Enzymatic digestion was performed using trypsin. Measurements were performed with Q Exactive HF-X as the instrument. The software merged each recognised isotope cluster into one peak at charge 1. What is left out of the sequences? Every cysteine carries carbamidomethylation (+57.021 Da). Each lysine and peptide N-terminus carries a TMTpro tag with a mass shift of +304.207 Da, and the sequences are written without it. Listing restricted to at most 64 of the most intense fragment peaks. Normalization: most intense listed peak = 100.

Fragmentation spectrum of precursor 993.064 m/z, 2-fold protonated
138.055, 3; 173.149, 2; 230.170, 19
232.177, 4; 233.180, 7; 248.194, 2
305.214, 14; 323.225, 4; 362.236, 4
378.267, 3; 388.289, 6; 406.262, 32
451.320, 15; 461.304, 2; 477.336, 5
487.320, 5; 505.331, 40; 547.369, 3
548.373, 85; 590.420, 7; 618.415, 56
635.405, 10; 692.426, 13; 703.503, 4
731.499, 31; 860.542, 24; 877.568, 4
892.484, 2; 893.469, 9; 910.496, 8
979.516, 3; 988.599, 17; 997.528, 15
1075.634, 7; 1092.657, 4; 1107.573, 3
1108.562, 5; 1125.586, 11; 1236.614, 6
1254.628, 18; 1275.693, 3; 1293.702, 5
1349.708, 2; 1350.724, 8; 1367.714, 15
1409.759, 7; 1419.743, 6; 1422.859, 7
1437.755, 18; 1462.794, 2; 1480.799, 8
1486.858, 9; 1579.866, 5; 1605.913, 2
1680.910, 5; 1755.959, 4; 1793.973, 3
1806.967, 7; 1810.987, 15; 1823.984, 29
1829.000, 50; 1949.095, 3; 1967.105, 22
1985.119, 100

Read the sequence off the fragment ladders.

Precursor m/z 993.064 at 2+ works out to 1984.113 Da neutral mass.

In the y series, reading runs from the C-terminus and begins at water plus a proton (19.018):
y1 451.320: +432.302 = K(+304.21)
y2 548.373: +97.053 = P
y3 635.405: +87.032 = S
y4 692.426: +57.021 = G
y(n) 910.496: +218.070 = a gap consistent with A + M(+15.99), or M + S
y(n) 997.528: +87.032 = S
y(n) 1125.586: +128.058 = Q
y(n) 1254.628: +129.042 = E
y(n) 1367.714: +113.086 = L/I
y(n) 1480.799: +113.085 = L/I
y(n) 1579.866: +99.067 = V
From the final y ion to the full peptide (MH+): 405.25 = T with the terminal +304.21

In the b series, reading runs from the N-terminus and begins at a proton (1.007):
b1 406.262: +405.255 = T with the terminal +304.21
b2 505.331: +99.069 = V
b3 618.415: +113.084 = L/I
b4 731.499: +113.084 = L/I
b5 860.542: +129.043 = E
b6 988.599: +128.057 = Q
b7 1075.634: +87.035 = S
b(n) 1293.702: +218.068 = a gap consistent with A + M(+15.99), or M + S
b(n) 1350.724: +57.022 = G
b(n) 1437.755: +87.031 = S
Interval from the last b ion to the full peptide (MH+ less H2O): 529.36 = a gap consistent with K(+304.21) + P

Reading, N- to C-terminus: TVLLEQS<218.068>GSPK (unresolved stretches are given as masses). Read L as L or I.

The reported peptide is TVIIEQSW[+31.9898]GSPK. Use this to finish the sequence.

218.068: W[+31.9898], 218.069 by calculation
Peptide mass: 1984.113 Da (calculated).

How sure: 0.90
Peak annotations: 305.214: cleaved tag; 378.267: a1; 406.262: b1; 451.320: y1; 477.336: a2; 487.320: b2-H2O; 505.331: b2; 548.373: y2; 590.420: a3; 618.415: b3; 635.405: y3; 692.426: y4; 703.503: a4; 731.499: b4; 860.542: b5; 892.484: y5-H2O; 893.469: y5-NH3; 910.496: y5; 979.516: y6-H2O; 988.599: b6; 997.528: y6; 1075.634: b7; 1107.573: y7-H2O; 1108.562: y7-NH3; 1125.586: y7; 1236.614: y8-H2O; 1254.628: y8; 1275.693: b8-H2O; 1293.702: b8; 1349.708: y9-H2O; 1350.724: b9; 1367.714: y9; 1409.759: a10; 1419.743: b10-H2O; 1437.755: b10; 1462.794: y10-H2O; 1480.799: y10; 1579.866: y11; 1985.119: precursor